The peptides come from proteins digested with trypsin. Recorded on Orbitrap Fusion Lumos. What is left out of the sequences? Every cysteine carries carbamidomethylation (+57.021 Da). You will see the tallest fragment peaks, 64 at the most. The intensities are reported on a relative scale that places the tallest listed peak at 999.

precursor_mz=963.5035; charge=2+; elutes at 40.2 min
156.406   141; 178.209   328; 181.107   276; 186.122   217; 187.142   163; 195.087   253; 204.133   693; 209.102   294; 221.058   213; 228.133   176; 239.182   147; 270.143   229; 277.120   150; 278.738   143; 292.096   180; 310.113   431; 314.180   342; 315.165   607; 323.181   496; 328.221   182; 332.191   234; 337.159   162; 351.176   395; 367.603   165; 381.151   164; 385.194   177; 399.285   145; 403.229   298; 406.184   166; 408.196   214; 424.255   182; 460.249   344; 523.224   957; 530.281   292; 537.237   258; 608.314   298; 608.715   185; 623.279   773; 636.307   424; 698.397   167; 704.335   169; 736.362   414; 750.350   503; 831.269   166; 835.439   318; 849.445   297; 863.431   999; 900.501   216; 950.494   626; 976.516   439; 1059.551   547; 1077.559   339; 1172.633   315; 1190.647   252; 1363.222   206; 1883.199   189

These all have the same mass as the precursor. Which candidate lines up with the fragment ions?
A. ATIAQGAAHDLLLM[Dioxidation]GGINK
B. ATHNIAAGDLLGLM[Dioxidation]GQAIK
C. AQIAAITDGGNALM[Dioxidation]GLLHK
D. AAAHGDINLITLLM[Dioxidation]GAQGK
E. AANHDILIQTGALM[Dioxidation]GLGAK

Option D.

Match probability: 90%
Peaks accounted for: 863.431 b9; 523.224 b6; 623.279 y6; 204.133 y2; 950.494 y9; 315.165 y3-NH3; 1059.551 b11-H2O; 750.350 b8; 323.181 a4; 976.516 b10; 310.113 int HGD; 636.307 b7; 736.362 y7; 351.176 b4; 460.249 y5; 314.180 y3-H2O; 1077.559 b11; 835.439 a9; 1172.633 b12-H2O; 403.229 y4; 608.314 a7; 849.445 y8; 209.102 int AH; 530.281 b11-H2O++; 181.107 int AH-CO; 195.087 int HG; 1190.647 b12; 332.191 y3; 186.122 a3; 408.196 b5; 221.058 int M[Dioxidation]G; 328.221 int LIT; 292.096 int M[Dioxidation]GA; 228.133 int IN; 381.151 int AHGD; 337.159 int AAHG; 277.120 int LM[Dioxidation]